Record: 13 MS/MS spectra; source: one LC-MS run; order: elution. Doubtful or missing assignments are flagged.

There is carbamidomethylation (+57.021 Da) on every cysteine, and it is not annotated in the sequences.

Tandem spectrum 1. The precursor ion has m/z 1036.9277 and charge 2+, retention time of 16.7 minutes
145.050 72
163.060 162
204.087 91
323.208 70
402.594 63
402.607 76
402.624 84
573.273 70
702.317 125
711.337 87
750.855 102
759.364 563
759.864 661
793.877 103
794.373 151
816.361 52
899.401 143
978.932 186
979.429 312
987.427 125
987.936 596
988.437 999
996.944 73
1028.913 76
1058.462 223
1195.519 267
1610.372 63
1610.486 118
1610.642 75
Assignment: GSEDS(ph)PPKHAGNNESHSSR, 90%
Bonds covered: 7 of 18
Measured neutral mass: 2071.841 Da
Fragment assignments:
145.050 72 unassigned
163.060 162 unassigned
204.087 91 unassigned
323.208 70 internal PPK
402.594 63 unassigned
402.607 76 unassigned
402.624 84 unassigned
573.273 70 y5+
702.317 125 y6+
711.337 87 unassigned
750.855 102 y14-NH3++
759.364 563 y14++
759.864 661 y14++ iso1
793.877 103 y15-H3PO4++
794.373 151 y15-H3PO4++ iso1
816.361 52 y7+
899.401 143 unassigned
978.932 186 unassigned
979.429 312 unassigned
987.427 125 y9+
987.936 596 parent-H3PO4++
988.437 999 parent-H3PO4++ iso1
996.944 73 unassigned
1028.913 76 unassigned
1058.462 223 y10+
1195.519 267 y11+
1610.372 63 unassigned
1610.486 118 unassigned
1610.642 75 unassigned

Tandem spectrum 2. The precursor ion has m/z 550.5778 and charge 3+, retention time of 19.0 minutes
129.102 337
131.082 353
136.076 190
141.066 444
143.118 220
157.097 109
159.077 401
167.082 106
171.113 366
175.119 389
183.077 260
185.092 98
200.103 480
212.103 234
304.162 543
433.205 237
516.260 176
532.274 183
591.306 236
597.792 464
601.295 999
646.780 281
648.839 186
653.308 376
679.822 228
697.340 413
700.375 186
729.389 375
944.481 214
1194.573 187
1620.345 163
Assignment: GTAQYSSQKS(ph)VEER, 99%
Bonds covered: 6 of 13
Measured neutral mass: 1648.712 Da
Fragment assignments:
129.102 337 unassigned
131.082 353 a2+
136.076 190 imm. Y
141.066 444 b2-H2O+
143.118 220 unassigned
157.097 109 unassigned
159.077 401 b2+
167.082 106 unassigned
171.113 366 unassigned
175.119 389 y1+
183.077 260 unassigned
185.092 98 unassigned
200.103 480 internal AQ
212.103 234 b3-H2O+
304.162 543 y2+
433.205 237 y3+
516.260 176 y9-H3PO4++
532.274 183 y4+
591.306 236 unassigned
597.792 464 y10-H3PO4++
601.295 999 y5-H3PO4+
646.780 281 y10++
648.839 186 unassigned
653.308 376 unassigned
679.822 228 unassigned
697.340 413 y12-H3PO4++
700.375 186 unassigned
729.389 375 y6-H3PO4+
944.481 214 y8-H3PO4+
1194.573 187 y10-H3PO4+
1620.345 163 unassigned

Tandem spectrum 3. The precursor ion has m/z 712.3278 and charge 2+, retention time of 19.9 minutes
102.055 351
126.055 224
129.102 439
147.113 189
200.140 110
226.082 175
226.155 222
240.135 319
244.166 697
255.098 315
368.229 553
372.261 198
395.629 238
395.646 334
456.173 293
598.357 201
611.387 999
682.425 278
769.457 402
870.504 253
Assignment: (ac)-TENS(ph)TSAPAAKPK, 50% or (ac)-T(ph)ENSTSAPAAKPK, 45%
Positional isomers that this scan does not fully resolve.
Measured neutral mass: 1422.641 Da
Fragment assignments, assuming the first:
102.055 351 imm. E
126.055 224 unassigned
129.102 439 y1-H2O+
147.113 189 y1+
200.140 110 internal AK
226.082 175 unassigned
226.155 222 y2-H2O+
240.135 319 internal APA
244.166 697 y2+
255.098 315 b2-H2O+
368.229 553 internal PAAK
372.261 198 y3+
395.629 238 unassigned
395.646 334 unassigned
456.173 293 b4-H3PO4+
598.357 201 unassigned
611.387 999 y6+
682.425 278 y7+
769.457 402 y8+
870.504 253 y9+

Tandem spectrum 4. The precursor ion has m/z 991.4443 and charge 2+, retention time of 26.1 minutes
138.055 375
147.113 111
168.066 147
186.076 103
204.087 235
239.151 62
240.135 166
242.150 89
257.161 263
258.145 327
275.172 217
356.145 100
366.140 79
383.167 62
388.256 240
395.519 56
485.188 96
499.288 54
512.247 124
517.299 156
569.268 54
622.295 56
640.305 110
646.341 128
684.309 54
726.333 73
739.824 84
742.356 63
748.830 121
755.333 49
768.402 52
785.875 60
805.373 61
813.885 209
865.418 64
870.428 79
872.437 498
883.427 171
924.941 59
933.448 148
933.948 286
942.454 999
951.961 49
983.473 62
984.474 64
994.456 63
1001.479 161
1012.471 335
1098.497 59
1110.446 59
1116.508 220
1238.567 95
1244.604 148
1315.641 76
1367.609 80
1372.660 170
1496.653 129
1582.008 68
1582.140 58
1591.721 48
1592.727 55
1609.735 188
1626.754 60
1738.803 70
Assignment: GSLGS(ph)QGAKDEPEEELQK, 98%
Bonds covered: 12 of 17
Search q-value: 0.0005
Measured neutral mass: 1980.874 Da
Fragment assignments:
138.055 375 unassigned
147.113 111 y1+
168.066 147 unassigned
186.076 103 unassigned
204.087 235 unassigned
239.151 62 unassigned
240.135 166 b3-H2O+
242.150 89 internal LQ
257.161 263 y2-H2O+
258.145 327 b3+
275.172 217 y2+
356.145 100 internal EPE
366.140 79 unassigned
383.167 62 unassigned
388.256 240 y3+
395.519 56 unassigned
485.188 96 internal EPEE
499.288 54 y4-H2O+
512.247 124 b6-H3PO4+
517.299 156 y4+
569.268 54 b7-H3PO4+
622.295 56 unassigned
640.305 110 b8-H3PO4+
646.341 128 y5+
684.309 54 b14-H3PO4++
726.333 73 internal PEEELQ
739.824 84 unassigned
742.356 63 y13-NH3++
748.830 121 b15-H3PO4++
755.333 49 unassigned
768.402 52 b9-H3PO4+
785.875 60 unassigned
805.373 61 b16-H3PO4++
813.885 209 y15-H3PO4++
865.418 64 unassigned
870.428 79 y16-H3PO4++
872.437 498 y7+
883.427 171 b10-H3PO4+
924.941 59 unassigned
933.448 148 unassigned
933.948 286 unassigned
942.454 999 parent-H3PO4++
951.961 49 unassigned
983.473 62 y8-H2O+
984.474 64 y8-H2O+ iso1
994.456 63 unassigned
1001.479 161 y8+
1012.471 335 b11-H3PO4+
1098.497 59 y9-H2O+
1110.446 59 b11+
1116.508 220 y9+
1238.567 95 b13-H3PO4+
1244.604 148 y10+
1315.641 76 y11+
1367.609 80 b14-H3PO4+
1372.660 170 y12+
1496.653 129 b15-H3PO4+
1582.008 68 unassigned
1582.140 58 unassigned
1591.721 48 unassigned
1592.727 55 unassigned
1609.735 188 b16-H3PO4+
1626.754 60 y15-H3PO4+
1738.803 70 unassigned

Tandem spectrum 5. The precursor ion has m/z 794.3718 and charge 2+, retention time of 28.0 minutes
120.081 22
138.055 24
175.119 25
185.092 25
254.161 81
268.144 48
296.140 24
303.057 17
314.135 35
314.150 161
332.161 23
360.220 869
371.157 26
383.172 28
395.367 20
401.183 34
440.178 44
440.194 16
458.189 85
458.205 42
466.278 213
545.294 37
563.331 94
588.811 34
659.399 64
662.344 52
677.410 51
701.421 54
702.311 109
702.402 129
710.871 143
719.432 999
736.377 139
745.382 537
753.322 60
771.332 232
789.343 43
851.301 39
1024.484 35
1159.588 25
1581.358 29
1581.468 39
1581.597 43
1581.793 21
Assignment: S(ph)PFSGPTDPRPPPR, 99%
Bonds covered: 7 of 13
Measured neutral mass: 1586.729 Da
Fragment assignments:
120.081 22 imm. F
138.055 24 unassigned
175.119 25 y1+
185.092 25 unassigned
254.161 81 y2-H2O+
268.144 48 unassigned
296.140 24 unassigned
303.057 17 unassigned
314.135 35 internal PTD
314.150 161 b3-H3PO4+
332.161 23 internal PFS
360.220 869 unassigned
371.157 26 internal GPTD
383.172 28 unassigned
395.367 20 unassigned
401.183 34 b4-H3PO4+
440.178 44 unassigned
440.194 16 unassigned
458.189 85 unassigned
458.205 42 b5-H3PO4+
466.278 213 y4+
545.294 37 y10++
563.331 94 unassigned
588.811 34 y11++
659.399 64 unassigned
662.344 52 y12++
677.410 51 unassigned
701.421 54 unassigned
702.311 109 unassigned
702.402 129 y6-NH3+
710.871 143 y13++
719.432 999 y6+
736.377 139 unassigned
745.382 537 parent-H3PO4++
753.322 60 unassigned
771.332 232 b8-H3PO4+
789.343 43 unassigned
851.301 39 b8-H2O+
1024.484 35 b10-H3PO4+
1159.588 25 y11-NH3+
1581.358 29 unassigned
1581.468 39 unassigned
1581.597 43 unassigned
1581.793 21 unassigned

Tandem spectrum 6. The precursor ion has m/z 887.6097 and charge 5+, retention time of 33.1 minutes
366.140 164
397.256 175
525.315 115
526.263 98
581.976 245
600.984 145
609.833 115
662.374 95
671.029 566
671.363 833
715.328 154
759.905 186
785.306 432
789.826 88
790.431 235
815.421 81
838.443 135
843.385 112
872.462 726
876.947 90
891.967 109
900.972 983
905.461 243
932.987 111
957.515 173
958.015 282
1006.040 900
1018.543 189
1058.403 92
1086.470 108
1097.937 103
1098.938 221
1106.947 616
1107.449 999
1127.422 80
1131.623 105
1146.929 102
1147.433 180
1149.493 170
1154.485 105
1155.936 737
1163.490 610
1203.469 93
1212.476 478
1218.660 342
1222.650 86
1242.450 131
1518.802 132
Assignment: KGAAEEEQQDS(ph)GSEPRGDEDDIPLGPQSNVSLLDQHQHLK, 50% or KGAAEEEQQDSGS(ph)EPRGDEDDIPLGPQSNVSLLDQHQHLK, 40%
Positional isomers that this scan does not fully resolve.
Measured neutral mass: 4433.012 Da
Fragment assignments, assuming the first:
366.140 164 unassigned
397.256 175 y3+
525.315 115 y4+
526.263 98 internal PQSNV
581.976 245 y15+++
600.984 145 y16+++
609.833 115 y10++
662.374 95 y5+
671.029 566 y18+++
671.363 833 y18+++ iso1
715.328 154 b7+
759.905 186 y13++
785.306 432 unassigned
789.826 88 unassigned
790.431 235 y6+
815.421 81 y14-NH3++
838.443 135 unassigned
843.385 112 b8+
872.462 726 y15++
876.947 90 unassigned
891.967 109 y16-H2O++
900.972 983 y16++
905.461 243 y7+
932.987 111 unassigned
957.515 173 y17++
958.015 282 y17++ iso1
1006.040 900 y18++
1018.543 189 y8+
1058.403 92 unassigned
1086.470 108 b10+
1097.937 103 unassigned
1098.938 221 unassigned
1106.947 616 b21-H3PO4++
1107.449 999 b21-H3PO4++ iso1
1127.422 80 unassigned
1131.623 105 y9+
1146.929 102 b21-H2O++
1147.433 180 b21-NH3++
1149.493 170 unassigned
1154.485 105 unassigned
1155.936 737 b21++
1163.490 610 b22-H3PO4++
1203.469 93 b22-H2O++
1212.476 478 b22++
1218.660 342 y10+
1222.650 86 unassigned
1242.450 131 unassigned
1518.802 132 y13+

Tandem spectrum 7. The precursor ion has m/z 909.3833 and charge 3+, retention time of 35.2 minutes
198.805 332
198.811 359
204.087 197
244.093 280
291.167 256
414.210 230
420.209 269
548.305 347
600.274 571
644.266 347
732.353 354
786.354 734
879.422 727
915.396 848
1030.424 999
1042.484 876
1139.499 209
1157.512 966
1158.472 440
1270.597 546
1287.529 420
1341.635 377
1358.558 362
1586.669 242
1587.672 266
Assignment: GRAEGEWEDQEALDYFS(ph)DKESGK, 99%
Bonds covered: 12 of 22
Measured neutral mass: 2725.128 Da
Fragment assignments:
198.805 332 unassigned
198.811 359 unassigned
204.087 197 unassigned
244.093 280 internal DQ
291.167 256 y3+
414.210 230 b4+
420.209 269 y4+
548.305 347 y5+
600.274 571 b6+
644.266 347 b11++
732.353 354 y7-H3PO4+
786.354 734 b7+
879.422 727 y8-H3PO4+
915.396 848 b8+
1030.424 999 b9+
1042.484 876 y9-H3PO4+
1139.499 209 unassigned
1157.512 966 y10-H3PO4+
1158.472 440 b10+
1270.597 546 y11-H3PO4+
1287.529 420 b11+
1341.635 377 y12-H3PO4+
1358.558 362 b12+
1586.669 242 b14+
1587.672 266 b14+ iso1

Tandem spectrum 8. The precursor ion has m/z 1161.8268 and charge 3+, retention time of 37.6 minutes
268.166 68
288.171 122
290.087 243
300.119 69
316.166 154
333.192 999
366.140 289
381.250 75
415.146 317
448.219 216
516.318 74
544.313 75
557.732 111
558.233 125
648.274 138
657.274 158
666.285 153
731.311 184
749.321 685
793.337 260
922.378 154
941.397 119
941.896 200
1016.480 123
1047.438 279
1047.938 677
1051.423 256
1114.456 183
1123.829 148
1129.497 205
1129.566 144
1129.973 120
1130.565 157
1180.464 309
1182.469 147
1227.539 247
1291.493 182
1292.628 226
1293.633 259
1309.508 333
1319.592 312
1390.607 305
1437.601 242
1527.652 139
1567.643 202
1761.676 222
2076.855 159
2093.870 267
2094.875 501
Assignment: TPDTNHT(ph)PVALYPDSDLEKEEEESEEDWK, 65% or T(ph)PDTNHTPVALYPDSDLEKEEEESEEDWK, 25%
Positional isomers that this scan does not fully resolve.
Measured neutral mass: 3482.459 Da
Fragment assignments, assuming the first:
268.166 68 internal PVA
288.171 122 unassigned
290.087 243 unassigned
300.119 69 internal PDS
316.166 154 y2-NH3+
333.192 999 y2+
366.140 289 unassigned
381.250 75 internal PVAL
415.146 317 b7-H2O++
448.219 216 y3+
516.318 74 unassigned
544.313 75 internal PVALY
557.732 111 b10++
558.233 125 b10++ iso1
648.274 138 b6-H2O+
657.274 158 internal PDSDLE
666.285 153 b6+
731.311 184 unassigned
749.321 685 b7-H3PO4+
793.337 260 y6+
922.378 154 y7+
941.397 119 y15++
941.896 200 y15++ iso1
1016.480 123 b10-H3PO4+
1047.438 279 y17++
1047.938 677 y17++ iso1
1051.423 256 y8+
1114.456 183 b10+
1123.829 148 unassigned
1129.497 205 unassigned
1129.566 144 b11-H3PO4+
1129.973 120 unassigned
1130.565 157 b11-H3PO4+ iso1
1180.464 309 y9+
1182.469 147 unassigned
1227.539 247 b11+
1291.493 182 y10-H2O+
1292.628 226 b12-H3PO4+
1293.633 259 b12-H3PO4+ iso1
1309.508 333 y10+
1319.592 312 unassigned
1390.607 305 b12+
1437.601 242 y11+
1527.652 139 unassigned
1567.643 202 b27-NH3++
1761.676 222 unassigned
2076.855 159 y17-NH3+
2093.870 267 y17+
2094.875 501 y17+ iso1

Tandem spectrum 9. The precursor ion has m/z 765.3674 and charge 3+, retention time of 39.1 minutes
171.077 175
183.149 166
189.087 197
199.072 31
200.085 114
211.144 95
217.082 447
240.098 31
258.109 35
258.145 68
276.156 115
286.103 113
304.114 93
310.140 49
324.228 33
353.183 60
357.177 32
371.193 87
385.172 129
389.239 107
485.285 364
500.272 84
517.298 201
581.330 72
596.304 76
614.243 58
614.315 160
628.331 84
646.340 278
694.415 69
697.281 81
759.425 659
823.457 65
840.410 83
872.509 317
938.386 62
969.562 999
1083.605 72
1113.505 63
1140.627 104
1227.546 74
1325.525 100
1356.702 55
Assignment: TDSVKT(ph)PESEGNPLLEQLEK, 90% or TDS(ph)VKTPESEGNPLLEQLEK, 5%
Positional isomers that this scan does not fully resolve.
Bonds covered: 12 of 19
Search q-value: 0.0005
Measured neutral mass: 2293.080 Da
Fragment assignments, assuming the first:
171.077 175 unassigned
183.149 166 internal PL-CO
189.087 197 a2+
199.072 31 b2-H2O+
200.085 114 unassigned
211.144 95 internal PL
217.082 447 b2+
240.098 31 internal EQ-H2O
258.109 35 internal EQ
258.145 68 y2-H2O+
276.156 115 y2+
286.103 113 b3-H2O+
304.114 93 b3+
310.140 49 unassigned
324.228 33 internal PLL
353.183 60 internal LEQ-H2O
357.177 32 unassigned
371.193 87 internal LEQ
385.172 129 b4-H2O+
389.239 107 y3+
485.285 364 y8++
500.272 84 y4-NH3+
517.298 201 y4+
581.330 72 internal PLLEQ
596.304 76 unassigned
614.243 58 internal PESEGN
614.315 160 b6-H3PO4+
628.331 84 y5-H2O+
646.340 278 y5+
694.415 69 internal PLLEQL
697.281 81 unassigned
759.425 659 y6+
823.457 65 unassigned
840.410 83 b8-H3PO4+
872.509 317 y7+
938.386 62 b8+
969.562 999 y8+
1083.605 72 y9+
1113.505 63 b11-H3PO4+
1140.627 104 y10+
1227.546 74 b12-H3PO4+
1325.525 100 b12+
1356.702 55 y12+

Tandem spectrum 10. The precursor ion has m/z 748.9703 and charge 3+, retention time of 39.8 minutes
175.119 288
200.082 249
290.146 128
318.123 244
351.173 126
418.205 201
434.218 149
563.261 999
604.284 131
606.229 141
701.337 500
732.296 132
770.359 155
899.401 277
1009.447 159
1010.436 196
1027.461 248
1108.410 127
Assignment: QNS(ph)PVTQDGIQES(ph)PWQDR, 90% or QNSPVT(ph)QDGIQES(ph)PWQDR, 5%
Positional isomers that this scan does not fully resolve.
Bonds covered: 6 of 17
Measured neutral mass: 2243.889 Da
Fragment assignments, assuming the first:
175.119 288 y1+
200.082 249 unassigned
290.146 128 y2+
318.123 244 unassigned
351.173 126 y5++
418.205 201 y3+
434.218 149 unassigned
563.261 999 unassigned
604.284 131 y4+
606.229 141 b5+
701.337 500 y5+
732.296 132 unassigned
770.359 155 y6-H3PO4+
899.401 277 y7-H3PO4+
1009.447 159 unassigned
1010.436 196 unassigned
1027.461 248 y8-H3PO4+
1108.410 127 y8-NH3+

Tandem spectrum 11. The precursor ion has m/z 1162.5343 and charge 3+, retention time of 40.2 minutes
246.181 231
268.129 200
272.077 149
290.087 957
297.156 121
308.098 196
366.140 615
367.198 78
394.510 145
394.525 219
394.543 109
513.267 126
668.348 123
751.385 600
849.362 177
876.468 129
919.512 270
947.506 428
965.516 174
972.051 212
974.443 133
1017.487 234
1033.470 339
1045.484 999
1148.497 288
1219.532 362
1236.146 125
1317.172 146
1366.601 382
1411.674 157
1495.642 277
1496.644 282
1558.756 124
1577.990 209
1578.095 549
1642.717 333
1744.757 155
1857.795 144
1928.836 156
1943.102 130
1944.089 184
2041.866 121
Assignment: APQAGSRT(ph)PVPSTVQANTFEFADAEEDDEVKV, 70% or APQAGS(ph)RTPVPSTVQANTFEFADAEEDDEVKV, 20%
Positional isomers that this scan does not fully resolve.
Measured neutral mass: 3484.581 Da
Fragment assignments, assuming the first:
246.181 231 y2+
268.129 200 unassigned
272.077 149 unassigned
290.087 957 unassigned
297.156 121 b3+
308.098 196 unassigned
366.140 615 unassigned
367.198 78 unassigned
394.510 145 unassigned
394.525 219 unassigned
394.543 109 unassigned
513.267 126 internal PSTVQ
668.348 123 b7+
751.385 600 b8-H3PO4+
849.362 177 b8+
876.468 129 unassigned
919.512 270 unassigned
947.506 428 b10-H3PO4+
965.516 174 unassigned
972.051 212 unassigned
974.443 133 unassigned
1017.487 234 a10+
1033.470 339 y9+
1045.484 999 b10+
1148.497 288 y10+
1219.532 362 y11+
1236.146 125 unassigned
1317.172 146 unassigned
1366.601 382 y12+
1411.674 157 b14-H2O+
1495.642 277 y13+
1496.644 282 y13+ iso1
1558.756 124 unassigned
1577.990 209 unassigned
1578.095 549 unassigned
1642.717 333 y14+
1744.757 155 unassigned
1857.795 144 y16+
1928.836 156 y17+
1943.102 130 unassigned
1944.089 184 unassigned
2041.866 121 unassigned

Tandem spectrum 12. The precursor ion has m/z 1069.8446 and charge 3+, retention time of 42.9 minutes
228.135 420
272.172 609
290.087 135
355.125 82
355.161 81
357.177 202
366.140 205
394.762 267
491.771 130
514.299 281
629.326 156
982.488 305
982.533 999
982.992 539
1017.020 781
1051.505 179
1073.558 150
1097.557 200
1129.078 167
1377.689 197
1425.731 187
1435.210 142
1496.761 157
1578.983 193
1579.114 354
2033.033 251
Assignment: NLESSTGFQIPS(ph)QELASQIDPQKDIEPR, 90%
Bonds covered: 9 of 27
Measured neutral mass: 3206.512 Da
Fragment assignments:
228.135 420 b2+
272.172 609 y2+
290.087 135 unassigned
355.125 82 unassigned
355.161 81 unassigned
357.177 202 b3+
366.140 205 unassigned
394.762 267 unassigned
491.771 130 y8++
514.299 281 y4+
629.326 156 y5+
982.488 305 unassigned
982.533 999 y8+
982.992 539 unassigned
1017.020 781 y18-H3PO4++
1051.505 179 unassigned
1073.558 150 y19-H3PO4++
1097.557 200 y9+
1129.078 167 unassigned
1377.689 197 unassigned
1425.731 187 y12+
1435.210 142 unassigned
1496.761 157 y13+
1578.983 193 unassigned
1579.114 354 unassigned
2033.033 251 y18-H3PO4+

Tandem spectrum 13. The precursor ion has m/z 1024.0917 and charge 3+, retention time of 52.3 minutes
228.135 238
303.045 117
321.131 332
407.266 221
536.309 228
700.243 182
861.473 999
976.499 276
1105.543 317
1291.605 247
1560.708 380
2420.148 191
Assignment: NLTANDPS(ph)QEYVAS(ph)EGEEDPEVEFLK, 50% or NLT(ph)ANDPSQEYVAS(ph)EGEEDPEVEFLK, 25% or NLTANDPSQEY(ph)VAS(ph)EGEEDPEVEFLK, 5%
Positional isomers that this scan does not fully resolve.
Measured neutral mass: 3069.253 Da
Fragment assignments, assuming the first:
228.135 238 b2+
303.045 117 unassigned
321.131 332 unassigned
407.266 221 y3+
536.309 228 y4+
700.243 182 unassigned
861.473 999 y7+
976.499 276 y8+
1105.543 317 y9+
1291.605 247 y11+
1560.708 380 y14-H3PO4+
2420.148 191 unassigned

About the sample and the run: Sample from Homo sapiens. The study examines how the DNA double strand break inducer etoposide changes phosphorylation of the NF-kB subunit RelA and its binding partners over time in U2OS cells. HA-RelA was immunoprecipitated from cells treated with etoposide for 30, 60 or 120 min or with DMSO vehicle, with three biological replicates each. Phosphopeptides were then quantified label-free. Sample conditions: strain: U2OS; material: cells; genotype: stable HA-RelA expression; treatment: etoposide; dose: 50 µM; time: 60 min; medium: DMEM with 10% FBS; extract: anti-HA RelA immunoprecipitation, TiO2 phosphopeptide enrichment. For digestion, trypsin was used. Fragmentation by HCD; spectra measured on Q Exactive HF.